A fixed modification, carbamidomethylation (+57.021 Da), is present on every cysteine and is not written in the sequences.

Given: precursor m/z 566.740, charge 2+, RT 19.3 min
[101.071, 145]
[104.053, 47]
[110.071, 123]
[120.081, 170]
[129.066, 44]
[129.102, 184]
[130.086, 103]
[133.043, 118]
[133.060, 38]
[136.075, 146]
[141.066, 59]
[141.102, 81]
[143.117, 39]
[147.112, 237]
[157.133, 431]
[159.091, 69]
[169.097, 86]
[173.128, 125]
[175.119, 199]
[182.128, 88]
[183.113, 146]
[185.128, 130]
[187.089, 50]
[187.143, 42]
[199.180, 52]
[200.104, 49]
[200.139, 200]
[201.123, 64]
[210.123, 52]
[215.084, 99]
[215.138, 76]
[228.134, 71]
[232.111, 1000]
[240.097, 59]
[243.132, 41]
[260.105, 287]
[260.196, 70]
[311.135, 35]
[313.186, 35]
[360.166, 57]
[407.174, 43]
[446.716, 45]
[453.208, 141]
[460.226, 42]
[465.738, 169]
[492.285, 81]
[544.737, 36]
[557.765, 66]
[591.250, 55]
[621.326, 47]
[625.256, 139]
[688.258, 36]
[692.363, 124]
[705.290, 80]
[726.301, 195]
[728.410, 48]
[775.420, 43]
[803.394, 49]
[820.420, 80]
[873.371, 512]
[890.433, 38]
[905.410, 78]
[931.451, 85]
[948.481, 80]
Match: CVFTGDYDR
Assignment confidence: confident, 98%
Competing matches: none found
PTMs: only the fixed ones; Chemical formula: C48H69N13O17S; Bonds covered: 5 of 8; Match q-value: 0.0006; Precursor neutral mass: 1131.465 Da; Specificity: one end was not made by the enzyme; Order taken from the database: C1-V2, G5-D6, Y7-D8
Peak annotations: 232.111 a2 | 873.371 y7 | 260.105 b2 | 175.119 y1 | 726.301 y6 | 120.081 F immonium | 136.075 Y immonium | 453.208 y3 | 625.256 y5 | 133.043 a1 | 407.174 b3

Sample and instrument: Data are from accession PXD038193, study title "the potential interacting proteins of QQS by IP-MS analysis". Sample source (organism): Arabidopsis thaliana. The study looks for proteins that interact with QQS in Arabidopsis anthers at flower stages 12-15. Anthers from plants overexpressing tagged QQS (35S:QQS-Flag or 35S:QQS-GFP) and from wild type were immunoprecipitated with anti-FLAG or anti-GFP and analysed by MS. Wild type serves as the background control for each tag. Conditions of this sample: material: anthers; time: flower stage 12-15; genotype: wild type; extract: anti-FLAG immunoprecipitation. Protease used: trypsin. The fragmentation method was HCD, and the measurements were made on LTQ.